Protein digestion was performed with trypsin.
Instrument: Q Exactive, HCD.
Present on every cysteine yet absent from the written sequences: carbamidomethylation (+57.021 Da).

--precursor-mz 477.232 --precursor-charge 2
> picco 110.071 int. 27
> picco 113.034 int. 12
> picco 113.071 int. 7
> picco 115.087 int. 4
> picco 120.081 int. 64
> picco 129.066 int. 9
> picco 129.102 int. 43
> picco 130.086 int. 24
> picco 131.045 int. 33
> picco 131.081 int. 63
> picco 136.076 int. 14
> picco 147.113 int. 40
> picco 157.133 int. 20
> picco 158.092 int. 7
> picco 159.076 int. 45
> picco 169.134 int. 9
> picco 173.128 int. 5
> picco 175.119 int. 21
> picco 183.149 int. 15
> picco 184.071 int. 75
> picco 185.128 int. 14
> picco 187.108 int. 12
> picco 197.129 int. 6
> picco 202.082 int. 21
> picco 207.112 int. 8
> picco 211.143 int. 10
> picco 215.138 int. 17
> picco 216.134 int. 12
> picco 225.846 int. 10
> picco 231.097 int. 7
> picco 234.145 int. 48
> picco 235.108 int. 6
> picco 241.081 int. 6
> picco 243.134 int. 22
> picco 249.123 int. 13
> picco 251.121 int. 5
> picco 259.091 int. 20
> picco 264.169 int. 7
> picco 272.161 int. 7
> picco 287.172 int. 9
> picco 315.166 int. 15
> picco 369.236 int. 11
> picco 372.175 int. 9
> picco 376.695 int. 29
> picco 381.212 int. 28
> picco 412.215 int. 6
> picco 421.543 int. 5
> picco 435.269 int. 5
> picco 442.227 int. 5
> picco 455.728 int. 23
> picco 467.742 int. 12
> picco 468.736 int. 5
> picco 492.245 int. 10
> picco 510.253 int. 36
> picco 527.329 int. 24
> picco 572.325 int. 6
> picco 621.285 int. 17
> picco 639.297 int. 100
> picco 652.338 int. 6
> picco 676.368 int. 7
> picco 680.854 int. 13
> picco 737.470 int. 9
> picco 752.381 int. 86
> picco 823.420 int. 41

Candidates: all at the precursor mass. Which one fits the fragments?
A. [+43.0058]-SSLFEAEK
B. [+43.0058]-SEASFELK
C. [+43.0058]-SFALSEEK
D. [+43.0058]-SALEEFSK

The answer is D, [+43.0058]-SALEEFSK. Matched b and y ion counts: 4 for A, 4 for B, 4 for C and 12 for D.

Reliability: fairly high
Annotation:
* 147.113 = y1
* 234.145 = y2
* 381.212 = y3
* 510.253 = y4
* 639.297 = y5
* 752.381 = y6
* 376.695 = y6(2+)
* 823.420 = y7
* 412.215 = y7(2+)
* 131.045 = b1
* 202.082 = b2
* 315.166 = b3
* 129.102 = y1-H2O
* 130.086 = y1-NH3
* 216.134 = y2-H2O
* 492.245 = y4-H2O
* 621.285 = y5-H2O
* 184.071 = b2-H2O
* 287.172 = a3
* 157.133 = internal-AL-CO
* 185.128 = internal-AL
* 207.112 = internal-FS-CO
* 215.138 = internal-LE-CO
* 231.097 = internal-EE-CO
* 235.108 = internal-FS
* 241.081 = internal-EE-H2O
* 243.134 = internal-LE
* 259.091 = internal-EE
* 372.175 = internal-LEE
* 120.081 = imm F